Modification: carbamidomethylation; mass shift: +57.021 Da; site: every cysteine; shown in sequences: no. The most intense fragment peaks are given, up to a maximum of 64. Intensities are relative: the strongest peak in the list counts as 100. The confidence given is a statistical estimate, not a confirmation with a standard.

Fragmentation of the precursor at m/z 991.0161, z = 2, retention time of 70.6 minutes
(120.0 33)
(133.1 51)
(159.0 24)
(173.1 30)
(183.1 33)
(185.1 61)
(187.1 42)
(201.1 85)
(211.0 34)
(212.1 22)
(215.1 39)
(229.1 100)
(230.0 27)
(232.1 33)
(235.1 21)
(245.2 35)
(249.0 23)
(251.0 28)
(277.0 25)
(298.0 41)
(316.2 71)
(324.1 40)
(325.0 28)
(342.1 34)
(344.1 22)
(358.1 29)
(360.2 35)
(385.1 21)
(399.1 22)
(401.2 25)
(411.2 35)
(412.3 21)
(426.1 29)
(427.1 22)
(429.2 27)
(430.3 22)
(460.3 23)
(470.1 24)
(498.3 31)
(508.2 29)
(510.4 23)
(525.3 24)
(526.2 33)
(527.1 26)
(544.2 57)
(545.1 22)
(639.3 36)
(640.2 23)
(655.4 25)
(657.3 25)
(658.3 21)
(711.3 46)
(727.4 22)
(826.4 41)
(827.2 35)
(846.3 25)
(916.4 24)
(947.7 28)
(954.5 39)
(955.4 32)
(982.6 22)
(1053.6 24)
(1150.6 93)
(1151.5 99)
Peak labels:
  159.0 Imm-W
  185.1 y1
  201.1 a2
  211.0 b2-H2O
  229.1 b2
  298.0 y2
  324.1 b3-H2O
  342.1 b3
  401.2 a4
  411.2 y3
  429.2 b4
  508.2 y4-NH3
  525.3 y4
  526.2 b5-H2O
  544.2 b5
  545.1 b5 iso1
  639.3 b6-H2O
  657.3 b6
  711.3 y5
  826.4 y6
  954.5 y7
  1053.6 y8
  1150.6 y9
Plausible peptides:
1. EVLSDLSSPVQDWNLLR[Label:13C(6)15N(4)] [99%]
Modifications: a heavy SILAC label on R17
Chemical formula: C81[13C]6H139N19[15N]4O29
Theoretical neutral mass: 1980.0192 Da
Protein: Nucleoporin NUP188 (NUP188, P52593)
Position in protein: 934-950

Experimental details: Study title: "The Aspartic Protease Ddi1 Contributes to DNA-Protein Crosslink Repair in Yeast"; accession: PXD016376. Sample organism: Saccharomyces cerevisiae. Conditions of this sample: material: chromatin fraction. The digesting enzyme was trypsin. Tandem mass spectra were obtained on Orbitrap Fusion by means of HCD fragmentation. MS2 resolution: low (0.5 m/z tolerance).